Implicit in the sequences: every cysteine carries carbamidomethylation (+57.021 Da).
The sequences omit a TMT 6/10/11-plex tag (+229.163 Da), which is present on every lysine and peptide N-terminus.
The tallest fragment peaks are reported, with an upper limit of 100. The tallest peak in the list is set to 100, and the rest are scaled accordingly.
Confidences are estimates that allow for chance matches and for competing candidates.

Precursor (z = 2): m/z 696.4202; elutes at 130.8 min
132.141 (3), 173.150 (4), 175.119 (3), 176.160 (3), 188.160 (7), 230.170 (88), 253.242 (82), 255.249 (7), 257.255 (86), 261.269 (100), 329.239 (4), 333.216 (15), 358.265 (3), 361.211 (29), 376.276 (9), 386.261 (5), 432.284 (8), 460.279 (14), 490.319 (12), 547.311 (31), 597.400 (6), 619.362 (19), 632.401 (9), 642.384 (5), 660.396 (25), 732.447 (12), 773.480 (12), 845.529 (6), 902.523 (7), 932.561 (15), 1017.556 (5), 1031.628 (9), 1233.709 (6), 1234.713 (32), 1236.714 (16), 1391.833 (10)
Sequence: MVSLIENK (almost certain, 99%)
Elemental formula: C56[13C]8H112N12[15N]2O17S
Monoisotopic mass: 1390.8260 Da
Error: -0.1 ppm
Matched intensity: 48%
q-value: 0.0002
Organism: Mytilus galloprovincialis
Labelled peaks:
- 376.276: y1
- 490.319: y2
- 619.362: y3
- 732.447: y4
- 845.529: y5
- 932.561: y6
- 1031.628: y7
- 361.211: b1
- 460.279: b2
- 547.311: b3
- 660.396: b4
- 773.480: b5
- 902.523: b6
- 358.265: y1-H2O
- 642.384: b4-H2O
- 333.216: a1
- 432.284: a2
- 632.401: a4
- 1391.833: prec
- 230.170: tag ion

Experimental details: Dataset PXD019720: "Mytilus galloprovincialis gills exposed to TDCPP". Organism: Mytilus galloprovincialis. Experimental condition: run type: fraction series; material: gills; mixed conditions: control, solvent control (acetone) and TDCPP 10 µg/L at 7 and 28 days; extract: high pH reversed-phase peptide fraction; fraction: fraction 6. Digestion protease: trypsin. The instrument was LTQ Orbitrap Elite.